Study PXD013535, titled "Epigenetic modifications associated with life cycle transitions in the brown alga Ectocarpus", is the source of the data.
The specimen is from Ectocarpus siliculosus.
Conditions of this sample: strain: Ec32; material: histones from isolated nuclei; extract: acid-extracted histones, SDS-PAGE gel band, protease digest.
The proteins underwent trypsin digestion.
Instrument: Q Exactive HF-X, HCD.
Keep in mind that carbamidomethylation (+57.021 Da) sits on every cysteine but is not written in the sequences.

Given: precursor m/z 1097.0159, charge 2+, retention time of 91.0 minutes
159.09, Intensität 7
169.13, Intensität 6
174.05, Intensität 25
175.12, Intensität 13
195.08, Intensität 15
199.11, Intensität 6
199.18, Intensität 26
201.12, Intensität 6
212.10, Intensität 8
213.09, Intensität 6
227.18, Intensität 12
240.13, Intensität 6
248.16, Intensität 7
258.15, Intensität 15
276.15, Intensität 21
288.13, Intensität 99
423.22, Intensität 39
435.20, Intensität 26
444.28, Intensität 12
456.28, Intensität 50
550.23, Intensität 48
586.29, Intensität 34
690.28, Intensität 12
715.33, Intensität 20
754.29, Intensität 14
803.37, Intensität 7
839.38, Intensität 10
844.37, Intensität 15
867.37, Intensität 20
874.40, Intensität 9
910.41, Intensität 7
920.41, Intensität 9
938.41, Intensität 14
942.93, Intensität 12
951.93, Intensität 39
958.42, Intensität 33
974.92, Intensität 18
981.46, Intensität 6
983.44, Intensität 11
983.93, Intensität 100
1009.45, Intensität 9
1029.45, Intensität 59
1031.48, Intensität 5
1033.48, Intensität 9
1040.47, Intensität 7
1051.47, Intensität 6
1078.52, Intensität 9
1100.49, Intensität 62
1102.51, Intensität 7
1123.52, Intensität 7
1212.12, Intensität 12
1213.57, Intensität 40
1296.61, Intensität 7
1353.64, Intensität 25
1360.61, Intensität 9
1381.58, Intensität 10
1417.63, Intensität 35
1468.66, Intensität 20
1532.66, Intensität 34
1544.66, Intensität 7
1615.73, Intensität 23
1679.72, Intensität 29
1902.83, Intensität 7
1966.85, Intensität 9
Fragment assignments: 276.15 y2 +EK | 423.22 y3 +F | 586.29 y4 +Y | 715.33 y5 +E | 844.37 y6 +E | 958.42 y7 +N | 1029.45 y8 +A | 1100.49 y9 +A | 1213.57 y10 +L | 1360.61 y11 +M(ox) | 1417.63 y12 +G | 1532.66 y13 +D | 1679.72 y14 +F | 1966.85 y16 +PW(kyn) | 983.93 y16^2 | 1040.47 y17^2 +L | 227.18 b2 +LL | 258.15 y2-18 | 1296.61 y11-64 | 1353.64 y12-64 | 1468.66 y13-64 | 1615.73 y14-64 | 951.93 y16-64^2 | 974.92 y16-18^2 | 199.18 a2 | 288.13 int(PW(kyn)) | 435.20 int(PW(kyn)F) | 550.23 int(PW(kyn)FD) | 754.29 int(PW(kyn)FDGM(ox)) | 159.09 immonium W
Leading candidate: LLPW(kyn)FDGM(ox)LAANEEYFEK
Assignment confidence: high
Chemical formula: C102H145N21O31S
Monoisotopic mass: 2192.0136 Da
Explained intensity: 72%
Bond coverage: 15 of 17
Protein's organism: Ectocarpus siliculosus
Precursor neutral mass: 2192.017 Da
Order not shown by the fragments: P3-W4, E17-K18